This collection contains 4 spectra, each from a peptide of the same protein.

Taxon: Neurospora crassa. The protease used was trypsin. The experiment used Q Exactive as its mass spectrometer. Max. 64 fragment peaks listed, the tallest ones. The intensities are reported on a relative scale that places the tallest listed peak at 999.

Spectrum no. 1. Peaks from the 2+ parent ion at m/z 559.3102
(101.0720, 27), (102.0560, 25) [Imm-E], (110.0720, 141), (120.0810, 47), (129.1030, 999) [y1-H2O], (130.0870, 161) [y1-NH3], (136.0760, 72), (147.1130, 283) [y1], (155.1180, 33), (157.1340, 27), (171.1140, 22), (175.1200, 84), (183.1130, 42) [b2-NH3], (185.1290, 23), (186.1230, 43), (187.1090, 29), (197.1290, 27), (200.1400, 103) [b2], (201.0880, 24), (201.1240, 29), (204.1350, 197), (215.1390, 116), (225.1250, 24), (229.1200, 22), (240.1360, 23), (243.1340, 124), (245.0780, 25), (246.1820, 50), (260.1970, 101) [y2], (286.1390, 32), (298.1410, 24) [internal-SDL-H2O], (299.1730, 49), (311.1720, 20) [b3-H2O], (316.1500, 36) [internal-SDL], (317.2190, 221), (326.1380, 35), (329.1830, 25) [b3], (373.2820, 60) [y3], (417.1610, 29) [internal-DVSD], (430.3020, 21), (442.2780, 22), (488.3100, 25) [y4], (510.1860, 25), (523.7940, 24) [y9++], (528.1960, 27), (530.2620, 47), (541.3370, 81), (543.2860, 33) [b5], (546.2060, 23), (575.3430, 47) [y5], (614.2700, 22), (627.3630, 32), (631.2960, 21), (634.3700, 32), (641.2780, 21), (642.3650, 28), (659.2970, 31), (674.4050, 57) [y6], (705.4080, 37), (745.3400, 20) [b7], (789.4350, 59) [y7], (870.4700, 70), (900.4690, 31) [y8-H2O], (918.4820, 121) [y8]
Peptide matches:
1) AKEDVSDLLK (0.99)

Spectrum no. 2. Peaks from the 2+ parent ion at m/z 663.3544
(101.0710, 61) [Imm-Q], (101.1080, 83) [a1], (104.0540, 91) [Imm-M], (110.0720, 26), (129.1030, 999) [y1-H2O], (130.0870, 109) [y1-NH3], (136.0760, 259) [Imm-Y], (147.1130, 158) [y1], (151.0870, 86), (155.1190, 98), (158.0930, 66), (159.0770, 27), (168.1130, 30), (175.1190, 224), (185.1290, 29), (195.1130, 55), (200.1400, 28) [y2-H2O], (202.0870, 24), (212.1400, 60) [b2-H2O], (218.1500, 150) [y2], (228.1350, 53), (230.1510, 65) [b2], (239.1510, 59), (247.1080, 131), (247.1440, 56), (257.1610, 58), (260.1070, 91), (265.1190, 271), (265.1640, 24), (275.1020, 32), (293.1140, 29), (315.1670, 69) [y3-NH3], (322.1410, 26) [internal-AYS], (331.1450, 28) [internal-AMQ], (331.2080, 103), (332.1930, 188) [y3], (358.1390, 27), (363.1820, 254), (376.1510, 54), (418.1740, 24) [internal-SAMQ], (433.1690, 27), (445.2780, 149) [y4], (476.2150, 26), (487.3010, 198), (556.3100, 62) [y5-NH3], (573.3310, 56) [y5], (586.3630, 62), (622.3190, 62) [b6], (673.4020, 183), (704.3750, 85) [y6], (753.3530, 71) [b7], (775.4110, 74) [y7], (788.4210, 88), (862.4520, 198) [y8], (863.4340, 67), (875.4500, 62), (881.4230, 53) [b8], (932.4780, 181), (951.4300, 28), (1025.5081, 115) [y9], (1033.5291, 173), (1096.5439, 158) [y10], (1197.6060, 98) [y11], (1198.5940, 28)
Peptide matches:
1) KTAYSAMQLNAK (0.90)

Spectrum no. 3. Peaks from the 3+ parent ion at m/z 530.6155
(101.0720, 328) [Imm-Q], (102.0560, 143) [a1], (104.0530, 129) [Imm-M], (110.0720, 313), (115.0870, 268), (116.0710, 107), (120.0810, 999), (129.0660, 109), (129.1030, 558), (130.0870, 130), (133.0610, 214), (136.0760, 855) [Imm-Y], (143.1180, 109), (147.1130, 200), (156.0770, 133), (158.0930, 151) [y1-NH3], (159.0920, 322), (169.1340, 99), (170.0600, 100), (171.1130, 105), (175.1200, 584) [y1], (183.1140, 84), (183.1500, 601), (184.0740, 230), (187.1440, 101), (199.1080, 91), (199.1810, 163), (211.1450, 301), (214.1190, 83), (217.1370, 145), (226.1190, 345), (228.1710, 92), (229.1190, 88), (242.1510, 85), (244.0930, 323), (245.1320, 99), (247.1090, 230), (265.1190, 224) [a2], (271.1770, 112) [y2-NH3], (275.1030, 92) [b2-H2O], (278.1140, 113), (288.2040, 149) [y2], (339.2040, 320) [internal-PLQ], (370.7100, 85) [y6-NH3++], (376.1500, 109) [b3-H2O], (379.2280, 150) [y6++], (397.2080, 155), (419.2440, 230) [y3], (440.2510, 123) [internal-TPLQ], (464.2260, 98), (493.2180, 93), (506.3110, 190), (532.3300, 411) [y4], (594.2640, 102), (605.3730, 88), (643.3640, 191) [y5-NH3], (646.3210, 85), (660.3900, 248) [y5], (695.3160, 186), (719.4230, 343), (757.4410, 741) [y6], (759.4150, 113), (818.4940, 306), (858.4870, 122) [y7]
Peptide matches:
1) EYTPLQTPQLMLR (0.99)

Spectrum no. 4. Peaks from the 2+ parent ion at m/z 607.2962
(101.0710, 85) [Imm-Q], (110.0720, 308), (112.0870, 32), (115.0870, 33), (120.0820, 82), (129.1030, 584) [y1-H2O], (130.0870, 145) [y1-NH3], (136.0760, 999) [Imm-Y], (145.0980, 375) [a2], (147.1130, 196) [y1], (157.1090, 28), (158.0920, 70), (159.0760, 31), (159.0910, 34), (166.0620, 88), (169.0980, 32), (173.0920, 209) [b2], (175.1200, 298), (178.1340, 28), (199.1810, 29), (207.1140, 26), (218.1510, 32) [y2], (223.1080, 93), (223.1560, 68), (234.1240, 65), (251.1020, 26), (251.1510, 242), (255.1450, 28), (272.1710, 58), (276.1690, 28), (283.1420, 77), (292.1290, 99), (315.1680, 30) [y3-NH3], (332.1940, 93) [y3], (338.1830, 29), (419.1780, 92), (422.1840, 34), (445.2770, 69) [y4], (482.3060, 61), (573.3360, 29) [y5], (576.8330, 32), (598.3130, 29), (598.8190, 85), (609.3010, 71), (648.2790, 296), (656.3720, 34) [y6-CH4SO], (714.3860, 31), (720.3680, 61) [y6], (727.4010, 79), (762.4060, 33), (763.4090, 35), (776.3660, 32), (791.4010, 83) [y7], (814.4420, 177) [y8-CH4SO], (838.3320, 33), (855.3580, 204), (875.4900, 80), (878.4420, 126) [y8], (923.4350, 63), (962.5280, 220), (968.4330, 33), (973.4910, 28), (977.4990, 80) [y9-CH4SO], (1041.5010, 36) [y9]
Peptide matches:
1) TAYSAM[Oxidation]QLNAK (0.99)

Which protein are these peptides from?
Serine--tRNA ligase, cytoplasmic (NCU01443, Q7RWF9).

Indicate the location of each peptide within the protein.
KTAYSAMQLNAK (44-55), TAYSAMQLNAK (45-55), AKEDVSDLLK (69-78), EYTPLQTPQLMLR (195-207).

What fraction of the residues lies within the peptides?
The covered part amounts to 35 of 465 residues (8%).